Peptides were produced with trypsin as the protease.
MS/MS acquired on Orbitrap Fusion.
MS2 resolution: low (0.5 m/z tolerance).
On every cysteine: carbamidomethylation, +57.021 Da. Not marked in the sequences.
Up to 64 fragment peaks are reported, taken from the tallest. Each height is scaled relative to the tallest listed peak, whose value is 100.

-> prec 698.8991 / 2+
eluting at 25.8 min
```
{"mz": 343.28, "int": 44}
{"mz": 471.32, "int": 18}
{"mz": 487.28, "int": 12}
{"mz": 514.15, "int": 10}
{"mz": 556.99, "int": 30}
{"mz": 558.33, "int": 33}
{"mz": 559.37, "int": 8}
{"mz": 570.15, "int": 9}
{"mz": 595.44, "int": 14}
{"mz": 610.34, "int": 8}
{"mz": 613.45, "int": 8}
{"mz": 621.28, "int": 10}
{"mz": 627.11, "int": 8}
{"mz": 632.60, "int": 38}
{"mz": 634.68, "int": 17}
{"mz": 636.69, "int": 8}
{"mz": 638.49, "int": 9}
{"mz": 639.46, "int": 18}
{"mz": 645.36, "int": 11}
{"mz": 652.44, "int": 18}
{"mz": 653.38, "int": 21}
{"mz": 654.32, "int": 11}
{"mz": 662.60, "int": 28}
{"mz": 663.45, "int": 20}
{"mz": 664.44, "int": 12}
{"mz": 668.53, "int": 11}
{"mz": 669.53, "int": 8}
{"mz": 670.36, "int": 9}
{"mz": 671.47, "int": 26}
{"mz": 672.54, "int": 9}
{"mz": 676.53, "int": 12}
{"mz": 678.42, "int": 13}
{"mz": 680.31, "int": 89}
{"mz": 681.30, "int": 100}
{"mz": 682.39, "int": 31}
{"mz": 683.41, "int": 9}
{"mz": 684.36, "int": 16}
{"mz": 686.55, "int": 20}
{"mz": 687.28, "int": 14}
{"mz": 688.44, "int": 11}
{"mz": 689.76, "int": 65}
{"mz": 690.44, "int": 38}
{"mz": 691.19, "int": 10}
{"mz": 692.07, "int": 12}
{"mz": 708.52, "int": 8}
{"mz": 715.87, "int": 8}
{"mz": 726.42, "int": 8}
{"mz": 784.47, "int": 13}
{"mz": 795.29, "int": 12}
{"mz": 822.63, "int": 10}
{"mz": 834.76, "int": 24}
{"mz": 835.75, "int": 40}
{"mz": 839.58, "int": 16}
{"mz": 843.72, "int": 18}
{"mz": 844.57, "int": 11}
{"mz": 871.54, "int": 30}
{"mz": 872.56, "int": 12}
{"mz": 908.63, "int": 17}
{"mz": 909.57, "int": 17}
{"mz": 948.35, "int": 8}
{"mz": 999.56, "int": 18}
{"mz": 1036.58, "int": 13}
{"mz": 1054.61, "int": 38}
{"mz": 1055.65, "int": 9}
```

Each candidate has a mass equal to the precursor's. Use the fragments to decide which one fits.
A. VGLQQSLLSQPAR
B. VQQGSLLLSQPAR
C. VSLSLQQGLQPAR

Select A (VGLQQSLLSQPAR). Matched b and y ions per candidate: 12 for A, 9 for B and 3 for C.

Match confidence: near certain
Peak assignments: 689.76: precursor-18^2 | 343.28: y3 | 1054.61: b10 | 558.33: y5 | 871.54: y8 | 671.47: y6 | 653.38: y6-18 | 471.32: y4 | 999.56: y9 | 909.57: b9-17 | 908.63: b9-18 | 839.58: b8 | 595.44: b6-18 | 1036.58: b10-18 | 784.47: y7 | 872.56: y8 isotope | 654.32: y6-18 isotope | 672.54: y6 isotope | 1055.65: b10 isotope | 613.45: b6 | 559.37: y5 isotope | 708.52: b7-18 | 726.42: b7